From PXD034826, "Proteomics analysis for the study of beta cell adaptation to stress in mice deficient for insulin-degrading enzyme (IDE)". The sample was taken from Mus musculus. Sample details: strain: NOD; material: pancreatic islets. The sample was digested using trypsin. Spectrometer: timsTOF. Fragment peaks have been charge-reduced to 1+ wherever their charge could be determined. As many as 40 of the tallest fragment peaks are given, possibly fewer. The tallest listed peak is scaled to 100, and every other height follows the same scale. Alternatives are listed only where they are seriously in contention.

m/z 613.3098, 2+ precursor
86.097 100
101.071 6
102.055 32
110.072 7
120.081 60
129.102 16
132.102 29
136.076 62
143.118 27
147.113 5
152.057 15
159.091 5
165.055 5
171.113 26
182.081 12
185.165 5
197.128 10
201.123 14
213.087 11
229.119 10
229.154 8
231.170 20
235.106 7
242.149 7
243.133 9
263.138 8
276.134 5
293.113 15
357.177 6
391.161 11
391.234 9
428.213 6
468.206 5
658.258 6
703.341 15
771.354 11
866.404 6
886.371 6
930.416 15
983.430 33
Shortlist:
#1 FQDLGAAYEVL | 99%
Modifications: none
Chemical formula: C57H84N12O18
Explained intensity: 69%
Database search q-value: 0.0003
Protein: DnaJ homolog subfamily B member 11 (Dnajb11, Q99KV1)
Protein's organism: Mus musculus
Precursor neutral mass: 1224.605 Da
Residues the ladder does not order: F1-Q2, L4-A7
Matched peaks:
m/z 86.10: Imm-L/I
m/z 136.08: Imm-Y
m/z 120.08: Imm-F
m/z 102.06: Imm-E
m/z 132.10: y1
m/z 143.12: int. LG-CO
m/z 171.11: int. LG
m/z 231.17: y2
m/z 293.11: int. YE
m/z 703.34: b7
m/z 201.12: int. DL-CO
m/z 391.16: b3
m/z 229.12: int. DL
m/z 235.11: int. AY
m/z 242.15: int. LGA
m/z 101.07: Imm-Q
m/z 357.18: int. QDL
m/z 866.40: b8
m/z 276.13: b2